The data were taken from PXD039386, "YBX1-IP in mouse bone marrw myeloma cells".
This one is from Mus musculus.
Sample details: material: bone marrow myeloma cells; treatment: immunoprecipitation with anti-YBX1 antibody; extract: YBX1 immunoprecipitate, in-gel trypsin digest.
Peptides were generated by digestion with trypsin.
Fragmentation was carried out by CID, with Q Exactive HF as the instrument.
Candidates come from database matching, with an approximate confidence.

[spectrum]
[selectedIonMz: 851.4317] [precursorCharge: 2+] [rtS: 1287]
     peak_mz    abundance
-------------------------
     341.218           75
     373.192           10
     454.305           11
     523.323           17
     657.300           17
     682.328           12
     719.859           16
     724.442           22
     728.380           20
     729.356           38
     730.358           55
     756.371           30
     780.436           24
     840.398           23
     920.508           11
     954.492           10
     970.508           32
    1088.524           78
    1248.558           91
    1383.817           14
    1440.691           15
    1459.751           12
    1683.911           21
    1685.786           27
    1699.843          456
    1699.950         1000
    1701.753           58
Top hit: [+57.0215]-AIVIC[+57.0215]PTDEDLKDR
Confidence in the match: long shot, 35%
Could also be: none close
Fragment matches: 1088.524 (y9); 1248.558 (y10 +C[+57.0215]); 341.218 (b3 +[+57.0215]-AIV); 454.305 (b4 +I)